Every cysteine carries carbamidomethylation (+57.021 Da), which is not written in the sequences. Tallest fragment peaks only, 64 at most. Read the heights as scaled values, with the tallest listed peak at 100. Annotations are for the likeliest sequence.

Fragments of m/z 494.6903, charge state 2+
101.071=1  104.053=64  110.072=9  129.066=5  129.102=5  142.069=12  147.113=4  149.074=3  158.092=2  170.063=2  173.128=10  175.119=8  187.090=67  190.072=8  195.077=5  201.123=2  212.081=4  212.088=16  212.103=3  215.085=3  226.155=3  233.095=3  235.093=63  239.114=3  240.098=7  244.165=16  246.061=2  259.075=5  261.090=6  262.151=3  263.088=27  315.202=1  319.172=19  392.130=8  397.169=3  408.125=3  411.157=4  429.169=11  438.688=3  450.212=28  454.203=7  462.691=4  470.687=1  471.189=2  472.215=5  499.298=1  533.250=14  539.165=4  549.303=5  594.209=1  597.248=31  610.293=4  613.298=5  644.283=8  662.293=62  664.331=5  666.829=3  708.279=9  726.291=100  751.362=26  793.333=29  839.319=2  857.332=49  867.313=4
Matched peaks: 175.119 -> y1 +R; 262.151 -> y2 +S; 319.172 -> y3 +G; 450.212 -> y4 +M; 597.248 -> y5 +M[Oxidation]; 726.291 -> y6 +E; 857.332 -> y7 +M; 429.169 -> y7++; 263.088 -> b2 +MM; 392.130 -> b3 +E; 539.165 -> b4 +M[Oxidation]; 158.092 -> y1-NH3; 533.250 -> y5-CH4SO; 662.293 -> y6-CH4SO; 708.279 -> y6-H2O; 793.333 -> y7-CH4SO; 839.319 -> y7-H2O; 397.169 -> y7-CH4SO++; 235.093 -> a2; 462.691 -> p-CH4SO++; 233.095 -> internal ME-CO; 261.090 -> internal ME; 408.125 -> internal MEM[Oxidation]; 104.053 -> imm. M
Best match: MMEM[Oxidation]MGSR
Confidence: secure
Could also be: none found
PTMs: oxidation on M4; Chemical formula: C36H65N11O13S4; Explained intensity: 66%; Species: Homo sapiens; Stretches of unproven order: none

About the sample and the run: Sampled organism(s): Homo sapiens. Experimental condition: strain: U2OS; material: cells; extract: SUMO-modified peptides enriched; method: Q Exactive HF, fractionated; fraction: fraction 3. MS/MS fragmentation: HCD.